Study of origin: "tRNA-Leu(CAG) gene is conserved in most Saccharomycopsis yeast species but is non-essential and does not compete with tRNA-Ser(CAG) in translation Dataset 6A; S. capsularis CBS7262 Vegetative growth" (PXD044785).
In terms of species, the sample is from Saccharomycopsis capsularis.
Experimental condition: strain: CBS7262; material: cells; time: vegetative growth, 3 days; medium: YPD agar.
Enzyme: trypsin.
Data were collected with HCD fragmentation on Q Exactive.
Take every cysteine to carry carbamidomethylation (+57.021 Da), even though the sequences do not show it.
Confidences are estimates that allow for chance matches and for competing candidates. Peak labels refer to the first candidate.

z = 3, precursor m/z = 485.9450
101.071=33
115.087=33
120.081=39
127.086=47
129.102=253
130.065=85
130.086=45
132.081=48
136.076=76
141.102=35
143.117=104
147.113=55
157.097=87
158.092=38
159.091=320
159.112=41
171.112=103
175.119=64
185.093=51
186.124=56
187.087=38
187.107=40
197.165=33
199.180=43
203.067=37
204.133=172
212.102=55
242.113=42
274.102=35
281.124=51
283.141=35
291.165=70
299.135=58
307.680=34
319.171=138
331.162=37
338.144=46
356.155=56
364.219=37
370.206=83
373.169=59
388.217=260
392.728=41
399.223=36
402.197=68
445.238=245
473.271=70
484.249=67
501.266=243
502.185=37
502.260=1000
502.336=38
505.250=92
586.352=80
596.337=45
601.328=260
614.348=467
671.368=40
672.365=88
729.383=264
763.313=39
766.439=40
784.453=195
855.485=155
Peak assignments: {"129.102": "y1-H2O+", "130.086": "y1-NH3+", "143.117": "int(AV-CO)", "147.113": "y1+", "157.097": "int(VG)", "171.112": "int(AV)", "185.093": "int(P(+15.99)A)", "186.124": "y2-H2O+", "187.107": "y2-NH3+", "203.067": "int(SD)", "204.133": "y2+", "242.113": "int(GP(+15.99)A)", "274.102": "int(SDA)", "299.135": "int(GGP(+15.99)A)", "307.680": "b6++", "331.162": "b3+", "364.219": "b7++", "370.206": "y4-H2O+", "373.169": "int(SDAV)", "388.217": "y4+", "392.728": "b8++", "399.223": "int(DAVL)", "402.197": "b4+", "445.238": "y5+", "473.271": "a5+", "501.266": "b5+", "502.260": "y6+", "586.352": "a6+", "596.337": "b6-H2O+", "601.328": "y7+", "614.348": "b6+", "672.365": "y8+", "729.383": "y9+", "766.439": "b8-H2O+", "784.453": "b8+", "855.485": "b9+"}
Hits: {"KSDAVLLGAVGGP(+15.99)AGK": "60%"}